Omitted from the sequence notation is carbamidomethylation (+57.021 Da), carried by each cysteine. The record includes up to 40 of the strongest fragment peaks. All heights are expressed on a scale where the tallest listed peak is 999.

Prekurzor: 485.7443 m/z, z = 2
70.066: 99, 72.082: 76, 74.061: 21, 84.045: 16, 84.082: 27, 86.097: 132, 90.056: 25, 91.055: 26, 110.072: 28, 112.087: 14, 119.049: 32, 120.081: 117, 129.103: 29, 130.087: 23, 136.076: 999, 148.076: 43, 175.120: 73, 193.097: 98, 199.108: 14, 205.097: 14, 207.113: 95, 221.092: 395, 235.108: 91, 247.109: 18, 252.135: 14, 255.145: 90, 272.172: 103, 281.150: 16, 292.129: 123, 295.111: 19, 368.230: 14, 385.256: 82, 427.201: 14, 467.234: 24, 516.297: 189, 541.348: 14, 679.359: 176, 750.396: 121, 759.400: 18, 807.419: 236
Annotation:
- immonium P, 70.066
- immonium L/I, 86.097
- immonium R-NH3, 112.087
- immonium Y, 136.076
- y1, 175.120
- a2, 193.097
- internal-AY-CO, 207.113
- b2, 221.092
- internal-AY, 235.108
- y2-NH3, 255.145
- y2, 272.172
- b3, 292.129
- internal-YM, 295.111
- y3-NH3, 368.230
- y3, 385.256
- y4, 516.297
- y5, 679.359
- y6, 750.396
- y7, 807.419
Call: YGAYMLPR
Conf.: 99%
Other candidates: none close
Modified residues: none | Elemental formula: C45H67N11O11S | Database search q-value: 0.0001 | From protein: Peptidase M1 membrane alanine aminopeptidase domain-containing protein (MXAN_3159, Q1D7L1) | Measured neutral mass: 969.474 Da | Order not shown by the fragments: none

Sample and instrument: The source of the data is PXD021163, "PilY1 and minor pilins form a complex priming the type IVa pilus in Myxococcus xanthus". Material from Myxococcus xanthus DK 1622 was analysed. The sample: strain: DK1622 derivative. Digestion protease: trypsin. The instrument used was Q Exactive.